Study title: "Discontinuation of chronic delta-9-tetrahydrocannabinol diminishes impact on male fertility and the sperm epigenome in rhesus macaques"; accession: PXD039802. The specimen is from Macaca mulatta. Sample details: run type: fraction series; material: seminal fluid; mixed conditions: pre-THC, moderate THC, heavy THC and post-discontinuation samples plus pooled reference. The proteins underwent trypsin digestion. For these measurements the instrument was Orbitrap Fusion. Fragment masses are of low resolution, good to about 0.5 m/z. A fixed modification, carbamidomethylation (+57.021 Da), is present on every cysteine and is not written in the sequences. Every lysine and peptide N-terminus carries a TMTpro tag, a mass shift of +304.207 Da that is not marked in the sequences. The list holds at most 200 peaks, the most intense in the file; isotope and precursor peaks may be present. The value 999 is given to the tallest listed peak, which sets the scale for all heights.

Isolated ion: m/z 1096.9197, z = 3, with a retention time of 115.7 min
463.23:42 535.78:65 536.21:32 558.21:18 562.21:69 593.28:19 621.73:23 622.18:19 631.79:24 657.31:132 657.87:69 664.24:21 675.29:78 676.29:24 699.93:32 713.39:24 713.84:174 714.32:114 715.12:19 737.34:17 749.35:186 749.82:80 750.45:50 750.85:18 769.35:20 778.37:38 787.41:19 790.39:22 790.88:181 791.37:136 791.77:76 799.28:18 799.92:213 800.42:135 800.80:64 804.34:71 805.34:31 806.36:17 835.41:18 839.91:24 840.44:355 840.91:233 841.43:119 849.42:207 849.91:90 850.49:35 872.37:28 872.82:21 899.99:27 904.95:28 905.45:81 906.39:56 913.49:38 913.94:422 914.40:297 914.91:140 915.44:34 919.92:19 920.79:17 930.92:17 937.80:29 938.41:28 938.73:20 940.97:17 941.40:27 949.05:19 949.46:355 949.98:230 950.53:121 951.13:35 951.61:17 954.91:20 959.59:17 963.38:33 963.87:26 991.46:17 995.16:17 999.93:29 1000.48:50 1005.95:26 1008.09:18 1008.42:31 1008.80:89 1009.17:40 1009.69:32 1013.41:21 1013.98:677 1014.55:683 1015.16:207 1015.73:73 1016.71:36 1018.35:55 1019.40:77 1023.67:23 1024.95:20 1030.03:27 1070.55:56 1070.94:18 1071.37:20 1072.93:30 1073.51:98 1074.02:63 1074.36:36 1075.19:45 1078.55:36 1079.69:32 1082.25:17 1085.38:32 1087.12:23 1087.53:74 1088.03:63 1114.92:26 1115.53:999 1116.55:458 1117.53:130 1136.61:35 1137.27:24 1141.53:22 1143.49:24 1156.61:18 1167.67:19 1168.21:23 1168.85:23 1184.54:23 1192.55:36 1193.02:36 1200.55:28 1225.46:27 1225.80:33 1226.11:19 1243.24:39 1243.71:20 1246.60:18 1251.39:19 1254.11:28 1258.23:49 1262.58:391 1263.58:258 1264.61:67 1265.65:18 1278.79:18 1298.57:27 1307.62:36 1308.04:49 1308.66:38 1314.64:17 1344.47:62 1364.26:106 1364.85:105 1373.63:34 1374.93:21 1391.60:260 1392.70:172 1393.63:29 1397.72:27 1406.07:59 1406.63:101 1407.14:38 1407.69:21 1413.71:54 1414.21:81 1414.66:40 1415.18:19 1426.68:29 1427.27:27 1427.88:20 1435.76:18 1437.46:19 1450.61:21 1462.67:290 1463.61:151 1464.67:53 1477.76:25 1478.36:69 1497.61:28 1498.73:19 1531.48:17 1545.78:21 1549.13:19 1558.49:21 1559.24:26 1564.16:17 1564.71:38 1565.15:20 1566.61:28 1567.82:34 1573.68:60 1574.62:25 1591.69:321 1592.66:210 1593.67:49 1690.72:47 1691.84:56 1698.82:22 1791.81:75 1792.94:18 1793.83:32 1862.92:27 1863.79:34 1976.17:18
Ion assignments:
y3: 463.23
y4: 562.21
y5-H2O or b6^2+: 657.31
y5: 675.29
y5 isotope: 676.29
b7^2+: 713.84
b8^2+: 749.35
b9^2+: 799.92
y6: 804.34
y6 isotope: 805.34
b10-H2O^2+: 840.44
b10^2+: 849.42
y7: 905.45
y7 isotope: 906.39
b11^2+: 913.94
b12^2+: 949.46
y8-H2O: 1000.48
b13^2+: 1013.98
b4: 1070.55
b14^2+: 1087.53
y9: 1115.53
y9 isotope: 1116.55
b5: 1184.54
b16^2+: 1192.55
y10: 1262.58
y10 isotope: 1263.58
b18^2+: 1307.62
b19^2+: 1364.26
y11: 1391.60
y11 isotope: 1392.70
b20^2+: 1414.21
b7: 1426.68
y12: 1462.67
y12 isotope: 1463.61
b21^2+: 1477.76
y13: 1591.69
y13 isotope: 1592.66
y14: 1690.72
y14 isotope: 1691.84
y15: 1791.81
y15 isotope: 1792.94
y16: 1862.92
y16 isotope: 1863.79
Plausible peptides:
* KFADNEIATVEAEFPLTEIVQCR, 99%
Modifications: only the fixed ones | Chemical formula: C134[13C]14H236N32[15N]4O45S | Error: +0.5 ppm | Explained intensity: 50% | Bond coverage: 16 of 22 | Neutral mass: 3287.737 Da | Order not shown by the fragments: K1-D4, E6-I7, P15-L16, C22-R23